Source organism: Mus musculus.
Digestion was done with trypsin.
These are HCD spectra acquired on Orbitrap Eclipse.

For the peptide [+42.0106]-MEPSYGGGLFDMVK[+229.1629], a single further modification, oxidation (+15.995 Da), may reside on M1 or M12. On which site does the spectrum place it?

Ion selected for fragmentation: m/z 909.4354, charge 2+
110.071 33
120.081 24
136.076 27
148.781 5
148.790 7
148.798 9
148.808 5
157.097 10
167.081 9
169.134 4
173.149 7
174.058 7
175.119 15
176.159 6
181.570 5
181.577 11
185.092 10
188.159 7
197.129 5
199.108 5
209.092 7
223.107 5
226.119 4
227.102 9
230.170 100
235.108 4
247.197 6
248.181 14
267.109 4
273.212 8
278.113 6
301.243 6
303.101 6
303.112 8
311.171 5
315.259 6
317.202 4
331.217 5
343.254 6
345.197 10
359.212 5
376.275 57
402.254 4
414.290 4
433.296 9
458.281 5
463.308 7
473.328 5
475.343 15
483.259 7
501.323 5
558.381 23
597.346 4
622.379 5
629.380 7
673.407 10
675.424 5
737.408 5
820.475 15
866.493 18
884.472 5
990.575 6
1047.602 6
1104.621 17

The modification is placed on M12, which gives [+42.0106]-MEPSYGGGLFDM[+15.9949]VK[+229.1629]. b1 at 174.058, b2 at 303.101 and y4 at 737.408 can be matched with the modification on M12, but not with it on M1.

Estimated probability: 99%
Annotated peaks: 120.081 = immonium F, 136.076 = immonium Y, 174.058 = b1, 230.170 = cleaved tag, 278.113 = int. YGG, 303.101 = b2, 376.275 = y1, 475.343 = y2, 558.381 = y3-CH4SO, 622.379 = y3, 673.407 = y4-CH4SO, 737.408 = y4, 820.475 = y5-CH4SO, 884.472 = y5, 990.575 = y7-CH4SO, 1047.602 = y8-CH4SO, 1104.621 = y9-CH4SO